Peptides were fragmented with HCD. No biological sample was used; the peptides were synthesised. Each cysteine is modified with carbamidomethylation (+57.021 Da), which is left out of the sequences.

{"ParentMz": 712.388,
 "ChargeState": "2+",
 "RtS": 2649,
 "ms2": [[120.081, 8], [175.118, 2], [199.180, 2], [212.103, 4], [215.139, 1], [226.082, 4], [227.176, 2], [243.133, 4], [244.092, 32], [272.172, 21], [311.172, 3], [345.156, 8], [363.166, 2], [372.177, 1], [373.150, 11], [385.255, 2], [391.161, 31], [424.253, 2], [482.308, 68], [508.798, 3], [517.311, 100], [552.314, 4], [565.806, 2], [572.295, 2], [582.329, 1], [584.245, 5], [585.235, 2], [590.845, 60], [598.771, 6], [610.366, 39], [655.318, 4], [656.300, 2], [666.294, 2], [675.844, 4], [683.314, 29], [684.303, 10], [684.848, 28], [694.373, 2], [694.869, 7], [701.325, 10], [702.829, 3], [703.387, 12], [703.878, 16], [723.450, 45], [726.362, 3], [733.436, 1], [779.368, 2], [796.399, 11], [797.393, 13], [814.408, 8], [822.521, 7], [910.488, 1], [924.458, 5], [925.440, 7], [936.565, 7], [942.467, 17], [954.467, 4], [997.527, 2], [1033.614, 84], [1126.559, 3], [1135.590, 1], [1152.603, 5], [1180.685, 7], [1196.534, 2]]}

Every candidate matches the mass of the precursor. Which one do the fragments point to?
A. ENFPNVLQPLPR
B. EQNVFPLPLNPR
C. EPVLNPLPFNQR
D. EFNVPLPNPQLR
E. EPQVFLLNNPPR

Candidate A.

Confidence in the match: 0.99
Explained peaks: y9++ 517.311; y9+ 1033.614; y4+ 482.308; y10++ 590.845; y6+ 723.450; y5+ 610.366; b2+ 244.092; b3+ 391.161; b6-H2O+ 683.314; y2+ 272.172; b8+ 942.467; prec-NH3++ 703.878; prec-H2O++ 703.387; b7-H2O+ 796.399; b3-H2O+ 373.150; b6-NH3+ 684.303; b6+ 701.325; b7+ 814.408; Imm-F 120.081; y7+ 822.521; y10+ 1180.685; y8+ 936.565; b8-NH3+ 925.440; b10+ 1152.603; b8-H2O+ 924.458; b5-H2O+ 584.245; b2-H2O+ 226.082; int. PNVLQ 552.314; int. PN 212.103; int. PNV 311.172; y9-NH3++ 508.798; a3+ 363.166; y3+ 385.255; b5-NH3+ 585.235; int. PNVL 424.253; y1+ 175.118; y10-NH3++ 582.329